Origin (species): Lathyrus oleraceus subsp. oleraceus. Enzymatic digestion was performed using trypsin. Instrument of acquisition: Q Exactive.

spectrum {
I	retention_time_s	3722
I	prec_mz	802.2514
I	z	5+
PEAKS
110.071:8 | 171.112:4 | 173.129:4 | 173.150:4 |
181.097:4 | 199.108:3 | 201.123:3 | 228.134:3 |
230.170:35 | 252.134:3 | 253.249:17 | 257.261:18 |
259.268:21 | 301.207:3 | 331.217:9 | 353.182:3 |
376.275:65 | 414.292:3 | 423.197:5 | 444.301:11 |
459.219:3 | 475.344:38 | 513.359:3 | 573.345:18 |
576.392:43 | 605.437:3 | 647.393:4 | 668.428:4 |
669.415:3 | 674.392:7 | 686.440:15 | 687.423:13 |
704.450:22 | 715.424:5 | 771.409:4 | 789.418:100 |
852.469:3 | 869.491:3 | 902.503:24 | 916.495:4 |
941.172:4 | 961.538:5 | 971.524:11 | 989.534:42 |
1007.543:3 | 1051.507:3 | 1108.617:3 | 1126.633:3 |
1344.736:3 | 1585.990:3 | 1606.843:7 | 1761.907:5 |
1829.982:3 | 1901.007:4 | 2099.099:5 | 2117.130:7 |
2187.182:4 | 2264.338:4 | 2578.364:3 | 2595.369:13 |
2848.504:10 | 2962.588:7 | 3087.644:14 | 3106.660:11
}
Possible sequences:
1. (+229.16)-TIETDLSPTATQQQHVEEK(+229.16)PGVIGSVVQTVK(+229.16): 90%
Mods: a TMT 6/10/11-plex tag on the N-terminus, a TMT 6/10/11-plex tag on K19 and a TMT 6/10/11-plex tag on K31 | Formula: C167[13C]12H299N42[15N]3O57 | Precursor mass error: +0.3 ppm | Explained intensity: 74% | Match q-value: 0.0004 | From protein: Late embryogenesis abundant protein ECP63-like domain-containing protein (KIW84_062107, A0A9D5A5D8) | Neutral mass: 4006.221 Da | Order not fixed by the main ion series: P8-Q14, H15-K19, P20-V22, I23-V27
Interpreted peaks: 110.071 [immonium H], 171.112 [int. IG], 173.129 [int. LS-CO], 181.097 [int. PT-H2O], 199.108 [int. PT], 201.123 [int. LS], 228.134 [int. VQ], 230.170 [whole tag], 331.217 [b1], 376.275 [y1], 444.301 [b2], 475.344 [y2], 573.345 [b3], 576.392 [y3], 674.392 [b4], 686.440 [y4-H2O], 687.423 [y4-NH3], 704.450 [y4], 771.409 [b5-H2O], 789.418 [b5], 902.503 [b6], 961.538 [a7], 971.524 [b7-H2O], 989.534 [b7], 2264.338 [y17], 2595.369 [b19], 2848.504 [b22], 3087.644 [b25-H2O]